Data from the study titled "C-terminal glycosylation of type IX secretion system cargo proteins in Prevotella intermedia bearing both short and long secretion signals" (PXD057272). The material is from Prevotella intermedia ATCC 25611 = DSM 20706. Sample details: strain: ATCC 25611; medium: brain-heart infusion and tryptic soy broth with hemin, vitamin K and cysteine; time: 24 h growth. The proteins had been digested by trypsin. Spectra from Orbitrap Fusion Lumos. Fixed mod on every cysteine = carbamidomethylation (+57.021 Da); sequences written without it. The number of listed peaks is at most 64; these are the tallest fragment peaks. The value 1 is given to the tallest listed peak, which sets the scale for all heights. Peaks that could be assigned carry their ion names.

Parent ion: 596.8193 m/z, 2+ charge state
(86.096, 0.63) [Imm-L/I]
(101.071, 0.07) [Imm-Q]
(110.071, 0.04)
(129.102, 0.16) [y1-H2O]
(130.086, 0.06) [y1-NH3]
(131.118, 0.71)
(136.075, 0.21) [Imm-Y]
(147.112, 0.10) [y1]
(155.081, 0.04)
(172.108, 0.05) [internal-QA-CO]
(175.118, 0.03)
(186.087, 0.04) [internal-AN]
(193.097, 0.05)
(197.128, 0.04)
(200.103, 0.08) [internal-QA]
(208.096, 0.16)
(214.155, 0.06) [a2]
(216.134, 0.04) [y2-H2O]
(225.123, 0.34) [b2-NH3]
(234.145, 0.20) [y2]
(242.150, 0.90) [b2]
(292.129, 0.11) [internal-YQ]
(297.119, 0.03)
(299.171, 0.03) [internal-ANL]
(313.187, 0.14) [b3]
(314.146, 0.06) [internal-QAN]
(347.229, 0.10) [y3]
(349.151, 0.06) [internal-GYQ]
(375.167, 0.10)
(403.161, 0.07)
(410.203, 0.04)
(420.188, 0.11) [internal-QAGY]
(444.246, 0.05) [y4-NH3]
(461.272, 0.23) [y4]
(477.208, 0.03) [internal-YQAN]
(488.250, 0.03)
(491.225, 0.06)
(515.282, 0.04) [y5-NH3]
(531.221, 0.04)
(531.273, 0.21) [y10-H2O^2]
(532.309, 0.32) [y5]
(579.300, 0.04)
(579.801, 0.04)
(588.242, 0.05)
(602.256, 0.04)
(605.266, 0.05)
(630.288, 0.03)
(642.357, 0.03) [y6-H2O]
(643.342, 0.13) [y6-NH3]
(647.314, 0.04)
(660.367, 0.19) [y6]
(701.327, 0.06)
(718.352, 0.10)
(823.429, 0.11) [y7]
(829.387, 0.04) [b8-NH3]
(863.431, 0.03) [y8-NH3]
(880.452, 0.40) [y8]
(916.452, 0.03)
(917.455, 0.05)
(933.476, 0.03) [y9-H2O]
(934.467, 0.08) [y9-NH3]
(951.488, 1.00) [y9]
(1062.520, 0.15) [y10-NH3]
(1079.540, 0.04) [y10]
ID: LQAGYQANLSK [99%]
Mods: none
Chemical formula: C52H85N15O17
Theoretical neutral mass: 1191.6248 Da
Intensity explained: 77%
Bonds covered: 10 of 10
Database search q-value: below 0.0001
Neutral mass: 1191.624 Da
Stretches of unproven order: none